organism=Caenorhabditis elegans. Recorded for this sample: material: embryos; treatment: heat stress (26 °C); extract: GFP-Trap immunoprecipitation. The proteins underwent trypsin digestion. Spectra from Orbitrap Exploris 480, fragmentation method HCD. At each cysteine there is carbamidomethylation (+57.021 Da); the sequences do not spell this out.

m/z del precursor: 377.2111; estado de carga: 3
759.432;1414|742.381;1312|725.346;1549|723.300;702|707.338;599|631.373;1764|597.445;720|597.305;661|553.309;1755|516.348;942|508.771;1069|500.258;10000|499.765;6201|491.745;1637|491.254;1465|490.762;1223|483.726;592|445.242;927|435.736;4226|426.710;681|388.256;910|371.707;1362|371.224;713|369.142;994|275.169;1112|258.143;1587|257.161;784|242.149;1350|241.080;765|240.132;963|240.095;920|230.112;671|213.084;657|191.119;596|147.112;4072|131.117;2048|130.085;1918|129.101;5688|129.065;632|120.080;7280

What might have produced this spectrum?
IQEQDKIQK 99%

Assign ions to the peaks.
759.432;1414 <y6+>|742.381;1312 <n/a>|725.346;1549 <b6-NH3+>|723.300;702 <n/a>|707.338;599 <n/a>|631.373;1764 <y5+>|597.445;720 <n/a>|597.305;661 <n/a>|553.309;1755 <n/a>|516.348;942 <y4+>|508.771;1069 <y8++>|500.258;10000 <y8-NH3++>|499.765;6201 <y8-H2O++>|491.745;1637 <n/a>|491.254;1465 <n/a>|490.762;1223 <n/a>|483.726;592 <n/a>|445.242;927 <n/a>|435.736;4226 <y7-H2O++>|426.710;681 <n/a>|388.256;910 <y3+>|371.707;1362 <y6-NH3++>|371.224;713 <y3-NH3+>|369.142;994 <n/a>|275.169;1112 <y2+>|258.143;1587 <y2-NH3+>|257.161;784 <y2-H2O+>|242.149;1350 <b2+>|241.080;765 <n/a>|240.132;963 <n/a>|240.095;920 <n/a>|230.112;671 <n/a>|213.084;657 <n/a>|191.119;596 <n/a>|147.112;4072 <y1+>|131.117;2048 <n/a>|130.085;1918 <y1-NH3+>|129.101;5688 <y1-H2O+>|129.065;632 <n/a>|120.080;7280 <n/a>